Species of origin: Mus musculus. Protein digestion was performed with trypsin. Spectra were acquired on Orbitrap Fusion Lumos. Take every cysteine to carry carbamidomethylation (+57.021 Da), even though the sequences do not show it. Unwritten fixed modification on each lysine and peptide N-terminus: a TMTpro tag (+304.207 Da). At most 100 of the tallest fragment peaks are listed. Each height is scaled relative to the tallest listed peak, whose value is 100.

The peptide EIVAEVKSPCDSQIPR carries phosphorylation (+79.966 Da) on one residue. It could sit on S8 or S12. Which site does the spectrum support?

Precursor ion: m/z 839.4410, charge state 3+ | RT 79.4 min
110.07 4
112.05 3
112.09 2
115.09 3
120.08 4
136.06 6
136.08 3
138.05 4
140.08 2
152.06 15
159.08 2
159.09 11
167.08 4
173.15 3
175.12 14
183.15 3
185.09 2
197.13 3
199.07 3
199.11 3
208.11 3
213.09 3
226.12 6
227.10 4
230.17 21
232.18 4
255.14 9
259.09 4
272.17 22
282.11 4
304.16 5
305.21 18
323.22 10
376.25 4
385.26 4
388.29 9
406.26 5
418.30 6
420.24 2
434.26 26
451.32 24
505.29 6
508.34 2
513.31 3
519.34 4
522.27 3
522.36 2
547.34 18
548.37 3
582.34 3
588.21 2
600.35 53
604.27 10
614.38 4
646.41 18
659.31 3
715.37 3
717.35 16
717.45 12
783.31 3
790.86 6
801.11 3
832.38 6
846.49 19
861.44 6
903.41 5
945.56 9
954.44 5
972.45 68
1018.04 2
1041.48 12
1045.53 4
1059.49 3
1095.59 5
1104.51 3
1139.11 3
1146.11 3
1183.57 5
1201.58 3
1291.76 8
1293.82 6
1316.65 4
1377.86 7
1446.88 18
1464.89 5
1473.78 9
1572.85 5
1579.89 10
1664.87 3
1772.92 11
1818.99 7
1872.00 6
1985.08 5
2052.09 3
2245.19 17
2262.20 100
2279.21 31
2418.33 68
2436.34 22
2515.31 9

Evidence: y5 at 600.35, y6 at 715.37 and y8 at 972.45. Fits S8. Does not fit S12. Site: S8. Peptide: EIVAEVKS(+79.97)PCDSQIPR.

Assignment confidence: 99%
Ion assignments:
m/z 175.12: y1
m/z 272.17: y2
m/z 385.26: y3
m/z 513.31: y4
m/z 600.35: y5
m/z 715.37: y6
m/z 972.45: y8
m/z 434.26: b1
m/z 547.34: b2
m/z 646.41: b3
m/z 717.45: b4
m/z 846.49: b5
m/z 945.56: b6
m/z 1377.86: b7
m/z 255.14: y2-NH3
m/z 582.34: y5-H2O
m/z 954.44: y8-H2O
m/z 1041.48: y9-H3PO4
m/z 1473.78: y10-H3PO4
m/z 1572.85: y11-H3PO4
m/z 1772.92: y13-H3PO4
m/z 1872.00: y14-H3PO4
m/z 1985.08: y15-H3PO4
m/z 1446.88: b8-H3PO4
m/z 1818.99: b11-H3PO4
m/z 406.26: a1
m/z 519.34: a2
m/z 588.21: int. PCDSQ
m/z 112.09: imm(R-NH3)
m/z 305.21: cleaved tag